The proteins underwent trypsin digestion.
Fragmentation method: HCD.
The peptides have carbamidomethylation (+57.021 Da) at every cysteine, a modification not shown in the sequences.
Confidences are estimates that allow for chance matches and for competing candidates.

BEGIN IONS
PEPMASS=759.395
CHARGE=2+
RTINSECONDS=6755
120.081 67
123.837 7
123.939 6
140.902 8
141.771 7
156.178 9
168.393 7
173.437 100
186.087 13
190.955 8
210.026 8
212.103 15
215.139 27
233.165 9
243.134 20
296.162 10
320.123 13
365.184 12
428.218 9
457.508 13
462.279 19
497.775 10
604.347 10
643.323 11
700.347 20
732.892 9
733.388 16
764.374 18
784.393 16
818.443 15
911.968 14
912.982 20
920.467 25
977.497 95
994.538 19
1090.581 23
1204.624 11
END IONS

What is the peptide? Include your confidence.
ELANLGGVCAAALMK 99%

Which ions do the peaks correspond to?
y4 at 462.28, y6 at 604.35, y7 at 764.37, y9 at 920.47, y10 at 977.50, y11 at 1090.58, y12 at 1204.62, b2 at 243.13, b4 at 428.22, b3-H2O at 296.16, a2 at 215.14

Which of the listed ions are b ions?
b2 and b4.

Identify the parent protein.
E3 ubiquitin-protein ligase MYCBP2 (Mycbp2, Q7TPH6), residues 2158 to 2172.

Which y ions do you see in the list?
y4, y6, y7, y9, y10, y11 and y12.

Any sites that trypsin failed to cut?
None.